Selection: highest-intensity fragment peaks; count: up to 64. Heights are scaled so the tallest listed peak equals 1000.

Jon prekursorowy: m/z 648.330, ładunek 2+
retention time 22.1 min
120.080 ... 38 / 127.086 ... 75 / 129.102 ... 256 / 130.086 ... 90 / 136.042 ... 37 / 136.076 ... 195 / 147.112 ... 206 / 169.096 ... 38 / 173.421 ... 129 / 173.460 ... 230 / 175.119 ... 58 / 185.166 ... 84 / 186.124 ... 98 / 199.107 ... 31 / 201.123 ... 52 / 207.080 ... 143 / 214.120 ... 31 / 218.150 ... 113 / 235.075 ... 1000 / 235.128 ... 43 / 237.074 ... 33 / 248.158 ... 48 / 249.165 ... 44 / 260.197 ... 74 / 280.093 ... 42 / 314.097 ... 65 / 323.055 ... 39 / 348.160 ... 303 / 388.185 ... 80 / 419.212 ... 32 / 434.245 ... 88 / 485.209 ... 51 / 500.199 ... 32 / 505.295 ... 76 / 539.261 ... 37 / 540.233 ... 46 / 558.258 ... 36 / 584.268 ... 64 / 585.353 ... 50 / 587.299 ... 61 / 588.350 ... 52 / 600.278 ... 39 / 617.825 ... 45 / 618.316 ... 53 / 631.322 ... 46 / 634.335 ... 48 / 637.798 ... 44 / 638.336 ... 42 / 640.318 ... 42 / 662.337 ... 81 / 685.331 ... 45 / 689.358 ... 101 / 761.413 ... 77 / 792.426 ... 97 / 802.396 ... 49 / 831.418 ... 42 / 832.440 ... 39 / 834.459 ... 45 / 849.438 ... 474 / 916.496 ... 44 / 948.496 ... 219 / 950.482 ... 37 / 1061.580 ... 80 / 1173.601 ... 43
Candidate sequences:
* AM[Dioxidation]IVGGTEASVTK: 0.85
* other: 0.15
Modified residues: dioxidation on M2
Molecular formula: C53H94N14O21S
Protein match: 3-oxoacyl-[acyl-carrier-protein] synthase 2 (fabF, D5RC74)
Location: 184-196
Neutral mass: 1294.645 Da
Stretches of unproven order: A1-M2, G5-T7, A9-V11
Peak labels: 235.075 is b2, 849.438 is y9, 348.160 is b3, 129.102 is y1-H2O, 948.496 is y10, 147.112 is y1, 207.080 is a2, 130.086 is y1-NH3, 1061.580 is y11, 505.295 is y5, 201.123 is VT internal, 634.335 is y6, 248.158 is y2, 831.418 is y9-H2O, 214.120 is VGG internal

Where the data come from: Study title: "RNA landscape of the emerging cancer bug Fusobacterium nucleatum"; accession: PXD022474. The biological source of the sample is Fusobacterium nucleatum subsp. nucleatum ATCC 23726. Sample conditions: strain: ATCC 23726. The protein sample was treated with trypsin for digestion. MS/MS on Orbitrap Fusion, fragmentation by HCD.